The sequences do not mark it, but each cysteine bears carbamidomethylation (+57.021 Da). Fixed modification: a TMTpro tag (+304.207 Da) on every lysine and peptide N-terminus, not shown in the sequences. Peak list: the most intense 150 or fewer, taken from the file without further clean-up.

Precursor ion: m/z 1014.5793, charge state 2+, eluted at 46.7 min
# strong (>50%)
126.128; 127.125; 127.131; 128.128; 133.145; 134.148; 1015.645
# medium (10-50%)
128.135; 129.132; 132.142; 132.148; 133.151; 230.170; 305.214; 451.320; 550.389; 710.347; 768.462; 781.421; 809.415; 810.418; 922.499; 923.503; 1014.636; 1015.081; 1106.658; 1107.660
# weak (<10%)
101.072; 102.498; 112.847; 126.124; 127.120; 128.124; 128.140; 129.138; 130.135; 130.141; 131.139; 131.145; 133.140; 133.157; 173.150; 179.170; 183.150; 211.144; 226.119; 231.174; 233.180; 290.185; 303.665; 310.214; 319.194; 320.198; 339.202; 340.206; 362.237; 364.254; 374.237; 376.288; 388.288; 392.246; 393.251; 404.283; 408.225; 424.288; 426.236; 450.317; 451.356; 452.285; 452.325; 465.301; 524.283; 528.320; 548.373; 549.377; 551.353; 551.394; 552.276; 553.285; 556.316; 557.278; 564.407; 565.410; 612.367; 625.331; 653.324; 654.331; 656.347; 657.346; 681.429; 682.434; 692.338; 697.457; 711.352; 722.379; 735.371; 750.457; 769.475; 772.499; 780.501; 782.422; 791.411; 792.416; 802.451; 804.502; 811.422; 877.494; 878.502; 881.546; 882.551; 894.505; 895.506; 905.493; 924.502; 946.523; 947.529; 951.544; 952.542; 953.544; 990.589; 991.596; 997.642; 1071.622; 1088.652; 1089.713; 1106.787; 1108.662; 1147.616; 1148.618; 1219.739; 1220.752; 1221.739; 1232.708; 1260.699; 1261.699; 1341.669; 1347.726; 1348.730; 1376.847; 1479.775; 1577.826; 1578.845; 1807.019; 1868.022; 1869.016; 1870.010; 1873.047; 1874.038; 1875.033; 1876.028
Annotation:
127.125,reporter
128.128,reporter
133.145,reporter
134.148,reporter
126.128,reporter
127.131,reporter
133.151,reporter
132.148,reporter
451.320,y1
809.415,b5
922.499,b6
132.142,reporter
128.135,reporter
923.503,b6 M+1
1106.658,y7
1107.660,y7 M+1
129.132,reporter
710.347,b4
810.418,b5 M+1
550.389,y2
781.421,a5
305.214,whole tag
768.462,y4
131.145,reporter
681.429,y3
452.325,y1 M+1
392.246,b1
226.119,internal-PQ
131.139,reporter
782.422,a5 M+1
881.546,y5
130.135,reporter
653.324,b3
129.138,reporter
1220.752,y8 M+1
452.285,internal-LPQL
552.276,b2
711.352,b4 M+1
1108.662,y7 M+2
894.505,a6
924.502,b6 M+2
339.202,internal-LPQ
1219.739,y8
551.394,y2 M+1
656.347,internal-PQLSMV
1148.618,b8 M+1
811.422,b5 M+2
882.551,y5 M+1
682.434,y3 M+1
1147.616,b8
130.141,reporter
127.120,reporter
211.144,internal-LP
1261.699,b9 M+1
1260.699,b9
393.251,b1 M+1
133.157,reporter
625.331,a3
128.140,reporter
895.506,a6 M+1
101.072,Imm-Q
183.150,internal-LP-CO
426.236,internal-PQLS
364.254,a1
1348.730,b10 M+1
654.331,b3 M+1
524.283,a2
692.338,b4-H2O
1088.652,y7-H2O
1577.826,b12
340.206,internal-LPQ M+1
310.214,internal-VLP
557.278,internal-PQLSM
1232.708,a9
750.457,y4-H2O
128.124,reporter
1347.726,b10
133.140,reporter
657.346,internal-PQLSMV M+1
791.411,b5-H2O
126.124,reporter
ID: SCTGVLPQLSMVK
Confidence: 99%
Could also be: none found
Modifications: only the fixed ones
Molecular formula: C76[13C]14H156N18[15N]4O25S2
Mass error: +1.8 ppm
Share of listed intensity explained: 80%
Cleavages seen: 11 of 12
Protein: DNA replication licensing factor MCM2 (MCM2, P49736)
Taxon: Homo sapiens
Observed mass: 2027.144 Da

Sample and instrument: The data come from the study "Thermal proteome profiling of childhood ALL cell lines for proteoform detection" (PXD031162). In terms of species, the sample is from Homo sapiens. Sample details: material: cells; health: childhood B cell precursor acute lymphoblastic leukemia; extract: soluble protein after heat treatment; fraction: 56. Enzymatic digestion was performed using trypsin. Mass spectrometer Q Exactive HF, fragmentation HCD.